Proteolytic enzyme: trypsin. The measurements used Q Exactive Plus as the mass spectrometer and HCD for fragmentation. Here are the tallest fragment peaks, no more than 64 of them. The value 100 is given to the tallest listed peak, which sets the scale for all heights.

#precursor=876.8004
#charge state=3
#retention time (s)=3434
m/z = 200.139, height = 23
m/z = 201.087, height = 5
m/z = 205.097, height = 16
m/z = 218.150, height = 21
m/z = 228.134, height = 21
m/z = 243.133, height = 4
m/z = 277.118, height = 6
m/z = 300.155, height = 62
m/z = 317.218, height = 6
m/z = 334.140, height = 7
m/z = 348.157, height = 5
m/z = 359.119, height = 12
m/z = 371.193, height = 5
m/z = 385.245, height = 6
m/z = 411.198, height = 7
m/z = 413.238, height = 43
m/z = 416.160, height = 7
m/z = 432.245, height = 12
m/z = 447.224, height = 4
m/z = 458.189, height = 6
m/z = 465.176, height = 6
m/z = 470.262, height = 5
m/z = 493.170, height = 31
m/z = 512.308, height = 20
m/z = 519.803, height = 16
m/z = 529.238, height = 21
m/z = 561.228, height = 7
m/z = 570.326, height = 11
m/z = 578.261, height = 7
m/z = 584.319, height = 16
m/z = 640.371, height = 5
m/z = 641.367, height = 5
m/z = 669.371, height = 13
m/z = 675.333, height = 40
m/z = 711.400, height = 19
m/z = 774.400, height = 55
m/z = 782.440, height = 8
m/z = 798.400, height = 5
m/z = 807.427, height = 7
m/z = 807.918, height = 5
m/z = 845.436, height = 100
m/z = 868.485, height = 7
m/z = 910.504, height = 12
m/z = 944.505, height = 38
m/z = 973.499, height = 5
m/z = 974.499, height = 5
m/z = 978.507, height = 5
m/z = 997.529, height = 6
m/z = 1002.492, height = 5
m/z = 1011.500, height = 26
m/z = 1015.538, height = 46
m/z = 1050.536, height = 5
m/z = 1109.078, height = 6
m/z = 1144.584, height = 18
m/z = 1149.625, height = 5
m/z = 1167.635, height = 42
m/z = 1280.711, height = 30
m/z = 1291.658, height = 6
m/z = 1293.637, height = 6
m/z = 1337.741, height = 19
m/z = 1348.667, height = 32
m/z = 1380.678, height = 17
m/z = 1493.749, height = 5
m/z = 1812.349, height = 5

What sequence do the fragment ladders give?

The precursor ion (m/z 876.8004, charge 3+) has a neutral mass of 2627.379 Da.

y series from the C-terminal end, starting value H2O + H+ (19.018):
y2 218.150: +199.132 = a mass that would fit A + K
y3 317.218: +99.068 = V
y4 432.245: +115.027 = D
y6 675.333: +243.088 = a mass that would fit D + Q, or E + N, or G + W
y7 774.400: +99.067 = V
y8 845.436: +71.036 = A
y9 944.505: +99.069 = V
y10 1015.538: +71.033 = A
y11 1144.584: +129.046 = E
y12 1291.658: +147.074 = F
y13 1348.667: +57.009 = G
Gap from the last y ion to MH+: 1279.72 = residues left unassigned

b series from the N-terminal end, starting value H+ (1.007):
b? 300.155: +299.148 = a mass that would fit L/I + W
b? 413.238: +113.083 = L/I
b? 512.308: +99.070 = V
b? 640.371: +128.063 = Q
b? 711.400: +71.029 = A
b? 782.440: +71.040 = A
b? 910.504: +128.064 = Q
b? 1167.635: +257.131 = a mass that would fit A + W, or E + K, or R + T
b? 1280.711: +113.076 = L/I
b? 1337.741: +57.030 = G

What the steps support is <299.148>LVQAAQ<257.131>LGFEAVAV<243.088>DV<199.132>; they leave the rest open. L is written for L/I.

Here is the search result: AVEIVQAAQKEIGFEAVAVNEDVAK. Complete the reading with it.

AVE accounts for the 299.148 gap (calc. 299.148).
KE accounts for the 257.131 gap (calc. 257.138).
NE accounts for the 243.088 gap (calc. 243.086).
AK accounts for the 199.132 gap (calc. 199.132).
The peptide's calculated mass is 2627.381 Da.

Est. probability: 99%
Explained peaks:
200.139	y(2)-H2O
201.087	internal EA
205.097	internal GF
218.150	y(2)
228.134	internal VQ
243.133	internal EI
277.118	internal FE
300.155	b(3)
317.218	y(3)
334.140	internal GFE
348.157	internal FEA
359.119	internal NED
371.193	internal EAVA
385.245	a(4)
413.238	b(4)
432.245	y(4)
447.224	internal EIGF
458.189	internal VNED
470.262	internal EIVQ
512.308	b(5)
519.803	b(10)++
584.319	b(11)++
640.371	b(6)
669.371	b(13)++
675.333	y(6)
711.400	b(7)
774.400	y(7)
782.440	b(8)
807.427	b(15)++
845.436	y(8)
910.504	b(9)
944.505	y(9)
997.529	y(10)-H2O
1015.538	y(10)
1050.536	y(20)-NH3++
1144.584	y(11)
1149.625	b(11)-H2O
1167.635	b(11)
1280.711	b(12)
1291.658	y(12)
1337.741	b(13)
1348.667	y(13)